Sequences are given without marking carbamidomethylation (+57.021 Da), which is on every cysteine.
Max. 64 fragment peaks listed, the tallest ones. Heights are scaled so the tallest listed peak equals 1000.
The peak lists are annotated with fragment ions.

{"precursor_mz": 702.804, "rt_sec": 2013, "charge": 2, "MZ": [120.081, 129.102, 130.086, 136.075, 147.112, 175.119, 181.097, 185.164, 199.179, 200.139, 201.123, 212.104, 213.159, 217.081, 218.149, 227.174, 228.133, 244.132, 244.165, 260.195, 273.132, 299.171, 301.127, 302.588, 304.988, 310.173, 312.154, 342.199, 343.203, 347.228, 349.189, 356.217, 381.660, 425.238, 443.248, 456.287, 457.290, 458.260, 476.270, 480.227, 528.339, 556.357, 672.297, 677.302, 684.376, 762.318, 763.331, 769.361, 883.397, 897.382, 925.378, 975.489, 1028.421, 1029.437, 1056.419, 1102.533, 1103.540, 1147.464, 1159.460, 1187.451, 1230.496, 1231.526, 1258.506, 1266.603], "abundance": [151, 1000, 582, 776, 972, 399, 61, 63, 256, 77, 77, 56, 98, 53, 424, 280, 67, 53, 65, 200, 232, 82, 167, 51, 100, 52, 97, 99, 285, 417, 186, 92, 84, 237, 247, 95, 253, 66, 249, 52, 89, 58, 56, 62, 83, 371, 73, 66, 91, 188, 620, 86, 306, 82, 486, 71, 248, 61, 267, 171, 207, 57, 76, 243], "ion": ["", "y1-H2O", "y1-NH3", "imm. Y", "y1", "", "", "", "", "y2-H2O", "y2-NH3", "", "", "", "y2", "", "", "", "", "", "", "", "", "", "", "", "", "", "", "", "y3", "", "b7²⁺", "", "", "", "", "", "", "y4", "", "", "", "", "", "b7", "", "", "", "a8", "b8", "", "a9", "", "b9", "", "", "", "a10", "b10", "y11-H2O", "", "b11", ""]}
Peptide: RDNSTMGYMMAK, probability 0.85
Formula: C56H93N17O19S3
Monoisotopic mass: 1403.5996 Da
Matched intensity: 53%
Bond coverage: 5 of 11
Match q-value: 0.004
Protein: Heat shock protein HSP 90-beta (Hsp90ab1, P11499)
Position in protein: 612-623
Taxon: Mus musculus
Measured neutral mass: 1403.593 Da
Specificity: one end was not made by the enzyme
Order not shown by the fragments: R1-G7

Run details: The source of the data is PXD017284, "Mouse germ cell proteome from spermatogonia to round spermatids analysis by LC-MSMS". Sample: Mus musculus. Experimental condition: material: male germ cells; fraction: fraction 3. The protein sample was treated with trypsin for digestion. Spectra from Q Exactive HF, fragmentation method HCD.